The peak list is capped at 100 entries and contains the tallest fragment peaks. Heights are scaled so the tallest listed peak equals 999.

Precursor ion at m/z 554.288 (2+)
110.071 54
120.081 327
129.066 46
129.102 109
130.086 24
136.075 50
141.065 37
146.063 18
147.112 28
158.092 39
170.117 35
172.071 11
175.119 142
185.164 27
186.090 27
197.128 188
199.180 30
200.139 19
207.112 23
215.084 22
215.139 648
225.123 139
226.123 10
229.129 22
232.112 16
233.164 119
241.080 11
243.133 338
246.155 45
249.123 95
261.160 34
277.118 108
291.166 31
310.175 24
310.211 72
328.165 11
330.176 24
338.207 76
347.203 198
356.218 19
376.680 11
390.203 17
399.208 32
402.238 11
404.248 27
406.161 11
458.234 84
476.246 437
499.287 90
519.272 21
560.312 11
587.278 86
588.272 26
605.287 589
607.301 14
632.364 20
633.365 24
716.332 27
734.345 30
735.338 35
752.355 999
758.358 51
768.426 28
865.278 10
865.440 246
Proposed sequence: ELIFEETAR, probability 0.75; alternatively ELIFQ[+0.9840]ETAR, probability 0.15
Different peptides fit this precursor.
Precursor neutral mass: 1106.561 Da
Assigned peaks for the leading candidate: immonium F at 120.08; y1-NH3 at 158.09; y1 at 175.12; a2 at 215.14; b2-H2O at 225.12; y2-NH3 at 229.13; int IF-CO at 233.16; b2 at 243.13; y2 at 246.16; int FE-CO at 249.12; int IF at 261.16; int FE at 277.12; y3-NH3 at 330.18; b3-H2O at 338.21; y3 at 347.20; b3 at 356.22; y6^2 at 376.68; int IFE at 390.20; int FEE at 406.16; y4-H2O at 458.23; y4 at 476.25; y5-H2O at 587.28; y5 at 605.29; y6-H2O at 734.35; y6 at 752.36; y7 at 865.44

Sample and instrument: The origin of the sample is Homo sapiens. Digestion was done with trypsin. Acquired with HCD fragmentation.